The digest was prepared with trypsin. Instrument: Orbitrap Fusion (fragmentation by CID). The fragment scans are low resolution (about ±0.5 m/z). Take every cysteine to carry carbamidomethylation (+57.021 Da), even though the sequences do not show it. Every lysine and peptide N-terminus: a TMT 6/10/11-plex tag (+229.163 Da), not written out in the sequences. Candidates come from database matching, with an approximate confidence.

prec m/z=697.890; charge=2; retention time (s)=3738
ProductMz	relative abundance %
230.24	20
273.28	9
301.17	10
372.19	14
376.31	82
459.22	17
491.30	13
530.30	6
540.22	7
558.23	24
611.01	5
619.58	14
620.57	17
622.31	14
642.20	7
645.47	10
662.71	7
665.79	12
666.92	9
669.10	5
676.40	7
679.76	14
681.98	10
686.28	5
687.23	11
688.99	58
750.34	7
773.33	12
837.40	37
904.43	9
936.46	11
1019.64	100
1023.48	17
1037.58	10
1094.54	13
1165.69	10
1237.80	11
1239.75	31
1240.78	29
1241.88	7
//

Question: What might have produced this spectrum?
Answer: AASVSQMDK
Confidence: secure, 99%

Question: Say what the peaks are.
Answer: y1 376.31, y2 491.30, y3 622.31, y4 750.34, y5 837.40, y6 936.46, y7 1023.48, y8 1094.54, b1 301.17, b2 372.19, b3 459.22, b4 558.23, b5 645.47, b6 773.33, b7 904.43, b8 1019.64, b4-H2O 540.22, a1 273.28, a4 530.30, precursor-H2O^2+ 688.99

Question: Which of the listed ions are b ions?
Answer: b1, b2, b3, b4, b5, b6, b7 and b8.